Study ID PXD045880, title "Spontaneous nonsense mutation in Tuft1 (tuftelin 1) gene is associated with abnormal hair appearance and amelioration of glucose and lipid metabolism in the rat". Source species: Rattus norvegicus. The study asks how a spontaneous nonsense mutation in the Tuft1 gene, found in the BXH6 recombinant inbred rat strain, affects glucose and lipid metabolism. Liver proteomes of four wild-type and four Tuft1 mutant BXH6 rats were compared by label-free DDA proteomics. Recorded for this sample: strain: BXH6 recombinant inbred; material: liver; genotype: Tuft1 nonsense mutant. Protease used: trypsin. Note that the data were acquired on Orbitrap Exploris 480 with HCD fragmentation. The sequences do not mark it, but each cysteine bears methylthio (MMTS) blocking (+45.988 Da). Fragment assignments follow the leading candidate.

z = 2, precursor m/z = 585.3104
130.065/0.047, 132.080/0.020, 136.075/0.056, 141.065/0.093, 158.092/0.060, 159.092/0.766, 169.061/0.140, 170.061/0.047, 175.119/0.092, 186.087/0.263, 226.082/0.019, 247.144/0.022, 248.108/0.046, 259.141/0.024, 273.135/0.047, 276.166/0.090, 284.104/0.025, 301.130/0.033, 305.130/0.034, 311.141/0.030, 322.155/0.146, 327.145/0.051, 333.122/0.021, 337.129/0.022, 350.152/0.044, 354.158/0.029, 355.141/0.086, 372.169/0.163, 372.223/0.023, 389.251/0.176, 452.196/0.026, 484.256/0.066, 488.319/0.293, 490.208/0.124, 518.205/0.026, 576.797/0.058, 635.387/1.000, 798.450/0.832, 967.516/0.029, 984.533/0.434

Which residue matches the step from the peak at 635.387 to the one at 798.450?
The peaks are 163.063 apart, matching tyrosine (Y) with residue mass 163.063.

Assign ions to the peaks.
635.387 is y5; 798.450 is y6; 159.092 is immonium W; 984.533 is y7; 488.319 is y4; 186.087 is b2; 389.251 is y3; 372.169 is b3; 322.155 is WY-CO internal; 169.061 is b2-NH3; 175.119 is y1; 276.166 is y2; 355.141 is b3-NH3; 484.256 is y7-NH3++; 158.092 is a2; 576.797 is prec-NH3++; 136.075 is immonium Y; 273.135 is NW-CO internal; 350.152 is WY internal; 301.130 is NW internal; 311.141 is YF internal; 354.158 is b3-H2O; 518.205 is b4-NH3; 259.141 is y2-NH3; 372.223 is y3-NH3; 247.144 is FV internal

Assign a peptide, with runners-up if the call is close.
ANWYFVLTR
Match probability: 99%

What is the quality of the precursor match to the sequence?
We calculate m/z 585.3087, so the error is +2.8 ppm.

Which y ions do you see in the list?
y1, y2, y3, y4, y5, y6 and y7.

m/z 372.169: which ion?
At m/z 372.169 the ion is b3, which denotes the first 3 residues (ANW), charge 1+.